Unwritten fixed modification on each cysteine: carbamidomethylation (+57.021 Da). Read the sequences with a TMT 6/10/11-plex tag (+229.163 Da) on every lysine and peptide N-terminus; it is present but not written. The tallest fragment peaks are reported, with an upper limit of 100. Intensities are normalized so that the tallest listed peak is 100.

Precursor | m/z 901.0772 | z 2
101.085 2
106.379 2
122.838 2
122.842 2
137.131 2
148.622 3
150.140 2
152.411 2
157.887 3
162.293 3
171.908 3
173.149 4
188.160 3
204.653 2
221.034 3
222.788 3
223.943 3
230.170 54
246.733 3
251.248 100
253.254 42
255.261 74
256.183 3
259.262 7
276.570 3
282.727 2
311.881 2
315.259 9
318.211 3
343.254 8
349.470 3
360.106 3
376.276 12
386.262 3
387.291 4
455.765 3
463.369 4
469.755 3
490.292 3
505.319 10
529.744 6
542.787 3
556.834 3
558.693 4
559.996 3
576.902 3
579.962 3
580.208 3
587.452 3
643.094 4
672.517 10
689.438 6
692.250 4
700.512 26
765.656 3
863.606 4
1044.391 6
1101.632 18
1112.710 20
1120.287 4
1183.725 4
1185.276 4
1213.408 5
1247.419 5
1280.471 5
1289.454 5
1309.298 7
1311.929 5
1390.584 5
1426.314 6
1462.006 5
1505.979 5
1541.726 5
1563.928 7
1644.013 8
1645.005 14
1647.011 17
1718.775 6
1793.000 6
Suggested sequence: LKPISDAIEK
Confidence: secure
Chemical formula: C74[13C]12H148N15[15N]3O22; Theoretical neutral mass: 1800.1329 Da; Source protein: Uncharacterized protein (MGAL_10B032349, A0A8B6FAJ5); Location: 151-160
Fragment matches:
376.276  y1 +K
505.319  y2 +E
689.438  y4 +AI
1101.632  y8
343.254  b1 +L
700.512  b2 +K
1112.710  b6
315.259  a1
672.517  a2
230.170  cleaved tag

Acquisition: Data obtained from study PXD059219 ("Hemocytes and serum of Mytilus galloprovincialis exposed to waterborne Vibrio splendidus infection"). Source species: Mytilus galloprovincialis. Experimental condition: run type: fraction series; material: hemocytes; tmt mix: 5 control and 5 Vibrio splendidus infected pools; fraction: high pH fraction 7. The digestion used trypsin. The mass spectrometer used for acquisition was LTQ Orbitrap Elite.